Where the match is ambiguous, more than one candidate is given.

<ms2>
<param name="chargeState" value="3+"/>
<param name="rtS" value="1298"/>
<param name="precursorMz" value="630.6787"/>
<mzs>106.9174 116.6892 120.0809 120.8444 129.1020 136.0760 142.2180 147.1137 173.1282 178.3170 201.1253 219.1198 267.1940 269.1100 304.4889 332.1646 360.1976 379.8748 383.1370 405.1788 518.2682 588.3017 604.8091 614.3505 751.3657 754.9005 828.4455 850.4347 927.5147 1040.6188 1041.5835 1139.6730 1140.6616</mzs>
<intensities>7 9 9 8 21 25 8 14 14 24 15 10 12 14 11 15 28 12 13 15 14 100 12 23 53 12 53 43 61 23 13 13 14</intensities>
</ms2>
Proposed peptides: {"KVTEGVVDVIVYPSAADK": "90%"}
Precursor error: -0.2 ppm
Matched intensity: 60%
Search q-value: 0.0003
Protein: APOBEC1 complementation factor (A1CF, Q9NQ94)
Position in protein: 158-175
Species: Homo sapiens
Precursor neutral mass: 1889.014 Da
Residues the ladder does not order: K1-V6, V7-D8, P13-D17
Matched peaks: 147.11 [y1]; 588.30 [y6]; 751.37 [y7]; 850.43 [y8]; 614.35 [b6]; 828.45 [b8]; 927.51 [b9]; 1139.67 [b11]; 129.10 [y1-H2O]; 173.13 [internal VT-CO]; 201.13 [internal VT]; 136.08 [Y immonium]

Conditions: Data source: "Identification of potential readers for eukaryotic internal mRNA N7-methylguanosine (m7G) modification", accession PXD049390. The sample analysed here came from Homo sapiens. Sample details: strain: HepG2; material: cell lysate; extract: biotinylated RNA probe streptavidin pull-down; fraction: gel band 04. The proteins had been digested by trypsin. The mass spectrometer used for acquisition was Orbitrap Fusion Lumos.